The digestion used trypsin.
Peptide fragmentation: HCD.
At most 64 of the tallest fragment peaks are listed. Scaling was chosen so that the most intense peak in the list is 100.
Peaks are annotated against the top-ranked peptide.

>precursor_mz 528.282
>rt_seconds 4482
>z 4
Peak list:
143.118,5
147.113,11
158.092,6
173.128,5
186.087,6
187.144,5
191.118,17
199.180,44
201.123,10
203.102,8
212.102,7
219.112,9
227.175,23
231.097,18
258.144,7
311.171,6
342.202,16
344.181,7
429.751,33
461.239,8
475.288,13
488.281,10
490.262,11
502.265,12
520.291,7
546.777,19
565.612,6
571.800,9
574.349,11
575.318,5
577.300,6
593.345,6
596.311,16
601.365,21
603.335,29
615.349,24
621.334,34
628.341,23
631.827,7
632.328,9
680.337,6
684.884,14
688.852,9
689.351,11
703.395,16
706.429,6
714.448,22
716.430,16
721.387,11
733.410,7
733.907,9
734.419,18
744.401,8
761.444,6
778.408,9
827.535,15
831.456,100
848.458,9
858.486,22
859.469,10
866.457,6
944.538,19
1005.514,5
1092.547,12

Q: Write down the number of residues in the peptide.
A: Its length is 18 residues.

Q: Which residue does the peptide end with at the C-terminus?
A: Lysine [K].

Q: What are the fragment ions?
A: 147.113 y1+ +K, 461.239 y4+ +GEQ, 721.387 y6+ +FL, 1005.514 y8+ +FH, 1092.547 y9+ +S, 546.777 y9++, 596.311 y10++ +V, 631.827 y11++ +A, 688.852 y12++ +N, 520.291 b4+, 621.334 b5+ +T, 311.171 b5++, 734.419 b6+ +L, 848.458 b7+ +N, 258.144 y2-NH3+, 680.337 y12-NH3++, 632.328 y11++ M+1, 689.351 y12++ M+1

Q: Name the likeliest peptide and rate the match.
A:
- LRSYTLNAVSFHFLGEQK 0.99